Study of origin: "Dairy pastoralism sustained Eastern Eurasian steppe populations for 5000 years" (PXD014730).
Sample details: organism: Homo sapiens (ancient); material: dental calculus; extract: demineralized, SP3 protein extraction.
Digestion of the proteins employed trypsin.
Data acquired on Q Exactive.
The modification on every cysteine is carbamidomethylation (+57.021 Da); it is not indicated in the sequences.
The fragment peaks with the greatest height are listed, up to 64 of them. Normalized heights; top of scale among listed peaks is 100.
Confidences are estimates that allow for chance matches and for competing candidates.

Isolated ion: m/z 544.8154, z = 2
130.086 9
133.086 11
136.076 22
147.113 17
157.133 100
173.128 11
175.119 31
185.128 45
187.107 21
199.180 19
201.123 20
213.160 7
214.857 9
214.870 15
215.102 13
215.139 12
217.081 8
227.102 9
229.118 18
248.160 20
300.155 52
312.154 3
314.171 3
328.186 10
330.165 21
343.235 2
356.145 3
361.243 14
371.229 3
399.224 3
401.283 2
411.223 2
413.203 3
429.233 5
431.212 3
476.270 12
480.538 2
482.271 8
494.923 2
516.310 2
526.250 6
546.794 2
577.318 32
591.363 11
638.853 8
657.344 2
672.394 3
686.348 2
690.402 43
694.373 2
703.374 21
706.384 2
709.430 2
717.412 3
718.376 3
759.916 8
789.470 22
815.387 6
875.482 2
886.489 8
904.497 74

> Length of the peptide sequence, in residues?
The peptide is 10 residues long.

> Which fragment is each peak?
147.11 y1 +K | 248.16 y2 +T | 361.24 y3 +L | 476.27 y4 +D | 577.32 y5 +T | 690.40 y6 +L | 789.47 y7 +V | 904.50 y8 +D | 185.13 b2 +AL | 300.16 b3 +D | 399.22 b4 +V | 130.09 y1-NH3 | 343.24 y3-H2O | 672.39 y6-H2O | 886.49 y8-H2O | 157.13 a2 | 371.23 a4 | 187.11 int(DV-CO) | 201.12 int(LD-CO) | 213.16 int(VL) | 215.10 int(DV) | 215.14 int(LT) | 217.08 int(TD) | 229.12 int(LD) | 312.15 int(LTD-H2O) | 328.19 int(LDV) | 330.17 int(LTD) | 429.23 int(DVLT) | 431.21 int(TDLT)

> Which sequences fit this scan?
ALDVLTDLTK
Probability correct: 99%

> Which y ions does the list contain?
y1, y2, y3, y4, y5, y6, y7 and y8.

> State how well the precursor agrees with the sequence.
A theoretical m/z of 544.8135 puts the error at +3.4 ppm.

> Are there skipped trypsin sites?
No.

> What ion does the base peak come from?
Assignment for m/z 157.133: a2, i.e. the first 2 residues (AL), charge 1+, minus CO.